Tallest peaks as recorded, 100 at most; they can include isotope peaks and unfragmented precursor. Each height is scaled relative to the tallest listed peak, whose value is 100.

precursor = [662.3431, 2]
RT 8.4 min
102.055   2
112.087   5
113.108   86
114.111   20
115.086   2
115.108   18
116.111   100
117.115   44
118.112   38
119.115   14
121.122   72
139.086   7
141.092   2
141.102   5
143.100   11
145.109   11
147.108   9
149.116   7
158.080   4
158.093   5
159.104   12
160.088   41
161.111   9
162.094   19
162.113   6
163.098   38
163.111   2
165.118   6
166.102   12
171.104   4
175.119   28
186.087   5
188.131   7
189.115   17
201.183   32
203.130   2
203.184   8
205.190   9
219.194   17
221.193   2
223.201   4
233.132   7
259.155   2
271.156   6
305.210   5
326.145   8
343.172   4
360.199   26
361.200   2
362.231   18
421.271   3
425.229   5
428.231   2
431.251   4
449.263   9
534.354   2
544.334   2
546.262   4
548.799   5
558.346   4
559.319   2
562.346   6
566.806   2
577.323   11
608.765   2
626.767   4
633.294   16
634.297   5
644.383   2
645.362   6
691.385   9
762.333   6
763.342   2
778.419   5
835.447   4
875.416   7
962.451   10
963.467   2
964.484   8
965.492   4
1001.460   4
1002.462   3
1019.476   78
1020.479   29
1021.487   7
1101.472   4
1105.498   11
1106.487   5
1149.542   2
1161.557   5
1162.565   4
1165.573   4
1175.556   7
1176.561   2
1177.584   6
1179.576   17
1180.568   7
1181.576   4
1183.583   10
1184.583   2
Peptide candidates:
  (itraq8)-GSLESGEGQR, probability 99%
PTMs: an iTRAQ 8-plex tag on the N-terminus
Elemental formula: C46[13C]7H90N17[15N]O21
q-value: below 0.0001
From protein: Sodium/potassium-transporting ATPase subunit beta (A0A3Q1G5Z4)
Protein positions: 136-145
Protein's organism: Acanthochromis polyacanthus
Precursor neutral mass: 1322.672 Da
Order not fixed by the main ion series: G8-Q9
Assigned peaks: 116.111 is tag reporter | 113.108 is tag reporter | 121.122 is tag reporter | 117.115 is tag reporter | 118.112 is tag reporter | 175.119 is y1+ | 360.199 is y3+ | 114.111 is tag reporter | 362.231 is b1+ | 115.108 is tag reporter | 633.294 is y6+ | 119.115 is tag reporter | 962.451 is y9+ | 691.385 is b4+ | 449.263 is b2+ | 964.484 is b7+ | 875.416 is y8+ | 562.346 is b3+ | 762.333 is y7+ | 158.093 is y1-NH3+ | 305.210 is intact tag | 112.087 is Imm-R-NH3 | 778.419 is b5+ | 634.297 is y6+ isotope | 835.447 is b6+ | 546.262 is y5+ | 343.172 is y3-NH3+ | 431.251 is b2-H2O+ | 965.492 is b7+ isotope | 421.271 is a2+ | 361.200 is y3+ isotope | 1149.542 is b9+ | 534.354 is a3+ | 102.055 is Imm-E | 544.334 is b3-H2O+ | 763.342 is y7+ isotope

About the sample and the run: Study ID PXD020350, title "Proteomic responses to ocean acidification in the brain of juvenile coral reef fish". Sample from Acanthochromis polyacanthus. Recorded for this sample: material: whole brain; time: juvenile, 5 weeks old; extract: protein, tryptic peptides, SCX fractionated; mixed channels: control and elevated CO2 (short-term, long-term, inter-generational) for sensitive and tolerant parental phenotypes. Proteolysis: trypsin. Which instrument? Q Exactive HF.